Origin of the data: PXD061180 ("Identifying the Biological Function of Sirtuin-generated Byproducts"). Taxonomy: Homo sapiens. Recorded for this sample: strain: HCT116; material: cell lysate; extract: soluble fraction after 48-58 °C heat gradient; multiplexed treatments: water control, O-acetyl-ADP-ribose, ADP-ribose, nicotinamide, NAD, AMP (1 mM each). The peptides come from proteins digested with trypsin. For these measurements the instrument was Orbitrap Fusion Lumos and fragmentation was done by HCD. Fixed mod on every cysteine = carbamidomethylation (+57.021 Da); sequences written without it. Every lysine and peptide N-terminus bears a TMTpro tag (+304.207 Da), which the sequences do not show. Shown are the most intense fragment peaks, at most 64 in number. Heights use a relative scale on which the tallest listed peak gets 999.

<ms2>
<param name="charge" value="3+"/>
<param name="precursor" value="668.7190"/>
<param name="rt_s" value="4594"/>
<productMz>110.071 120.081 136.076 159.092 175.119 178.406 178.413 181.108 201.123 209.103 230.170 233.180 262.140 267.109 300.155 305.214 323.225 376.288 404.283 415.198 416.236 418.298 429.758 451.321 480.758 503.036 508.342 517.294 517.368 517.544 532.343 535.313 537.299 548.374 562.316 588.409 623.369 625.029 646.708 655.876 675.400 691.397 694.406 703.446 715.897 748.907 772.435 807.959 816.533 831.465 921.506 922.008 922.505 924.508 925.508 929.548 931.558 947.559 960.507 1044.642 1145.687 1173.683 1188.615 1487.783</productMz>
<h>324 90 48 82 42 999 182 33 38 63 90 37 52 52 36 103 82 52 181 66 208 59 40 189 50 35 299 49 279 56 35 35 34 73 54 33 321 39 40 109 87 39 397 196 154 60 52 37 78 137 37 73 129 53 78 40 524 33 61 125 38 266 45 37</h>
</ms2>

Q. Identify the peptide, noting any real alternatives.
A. VIWLDIEHADGK (confidence 0.99)

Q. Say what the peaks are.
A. b5 931.558, y4 694.406, immonium H 110.071, y3 623.369, y2 508.342, b2 517.368, b7 1173.683, y5^2+ 416.236, b3 703.446, y1 451.321, b1 404.283, y5 831.465, b6 1044.642, b8^2+ 655.876, intact tag 305.214, immonium W 159.092, b4 816.533, internal WLD 415.198, internal HA 209.103, y6 960.507, b10^2+ 748.907, internal EH 267.109, a1 376.288, y6^2+ 480.758, y8 1188.615, b9^2+ 691.397, a7 1145.687, y10 1487.783, y7^2+ 537.299, internal HA-CO 181.108

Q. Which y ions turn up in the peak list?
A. y1, y2, y3, y4, y5, y6, y7, y8 and y10.